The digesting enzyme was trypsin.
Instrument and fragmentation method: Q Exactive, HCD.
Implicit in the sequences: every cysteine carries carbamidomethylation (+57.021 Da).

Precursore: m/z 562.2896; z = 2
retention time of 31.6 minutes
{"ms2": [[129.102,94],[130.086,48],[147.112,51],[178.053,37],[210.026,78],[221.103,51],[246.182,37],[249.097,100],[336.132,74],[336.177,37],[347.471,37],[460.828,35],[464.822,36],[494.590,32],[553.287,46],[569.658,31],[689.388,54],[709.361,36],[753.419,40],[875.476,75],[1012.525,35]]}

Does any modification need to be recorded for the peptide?
Modified: yes (cyclisation to pyroglutamate on the N-terminus).

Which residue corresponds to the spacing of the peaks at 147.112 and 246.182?
A difference of 99.070 is observed; it matches valine (V), residue mass 99.068.

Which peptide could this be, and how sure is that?
1. [Gln->pyro-Glu]-QHSVDTQVVK, very high

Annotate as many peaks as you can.
129.102 -> y1-H2O, 130.086 -> y1-NH3, 147.112 -> y1, 221.103 -> a2, 246.182 -> y2, 249.097 -> b2, 336.132 -> b3, 553.287 -> p-H2O++, 689.388 -> y6, 875.476 -> y8, 1012.525 -> y9

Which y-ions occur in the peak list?
y1, y2, y6, y8 and y9.

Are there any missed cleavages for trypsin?
No missed sites.

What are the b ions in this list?
b2 and b3.